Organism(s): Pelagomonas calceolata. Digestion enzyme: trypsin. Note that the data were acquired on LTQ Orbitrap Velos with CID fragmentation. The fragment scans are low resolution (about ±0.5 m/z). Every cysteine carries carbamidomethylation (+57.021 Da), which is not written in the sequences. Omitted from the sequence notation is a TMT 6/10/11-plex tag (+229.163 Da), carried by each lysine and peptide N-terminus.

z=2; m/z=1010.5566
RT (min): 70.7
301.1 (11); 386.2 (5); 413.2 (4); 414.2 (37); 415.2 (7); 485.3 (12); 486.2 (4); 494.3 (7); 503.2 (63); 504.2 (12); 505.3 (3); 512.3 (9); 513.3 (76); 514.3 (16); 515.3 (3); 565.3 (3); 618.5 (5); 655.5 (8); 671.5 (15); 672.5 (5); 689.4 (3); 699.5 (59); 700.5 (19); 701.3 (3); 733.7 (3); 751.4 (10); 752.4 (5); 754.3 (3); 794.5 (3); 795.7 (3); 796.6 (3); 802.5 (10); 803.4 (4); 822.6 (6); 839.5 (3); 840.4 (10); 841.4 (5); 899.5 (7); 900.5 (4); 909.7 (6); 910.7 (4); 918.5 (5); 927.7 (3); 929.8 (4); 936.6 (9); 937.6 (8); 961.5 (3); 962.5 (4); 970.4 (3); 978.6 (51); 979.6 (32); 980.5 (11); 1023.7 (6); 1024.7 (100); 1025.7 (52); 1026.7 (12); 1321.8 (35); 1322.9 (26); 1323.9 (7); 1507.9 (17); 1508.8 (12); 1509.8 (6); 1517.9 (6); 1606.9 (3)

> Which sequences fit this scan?
ALVWPLDPPLADAGEAR
Posterior probability: 0.99

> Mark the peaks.
y5+ at 503.2; y6+ at 618.5; y7+ at 689.4; y8+ at 802.5; y9+ at 899.5; y13+ at 1321.8; y14+ at 1507.9; y15+ at 1606.9; b1+ at 301.1; b2+ at 414.2; b3+ at 513.3; b4+ at 699.5; b5+ at 796.6; b6+ at 909.7; b7+ at 1024.7; b12+ at 1517.9; a4+ at 671.5; a3+ or y5-H2O+ at 485.3; y5+ isotope at 504.2; b3+ isotope at 514.3; b4+ isotope at 700.5; y8+ isotope at 803.4; y9+ isotope at 900.5; b6+ isotope at 910.7; b7+ isotope at 1025.7; y13+ isotope at 1322.9; y14+ isotope at 1508.8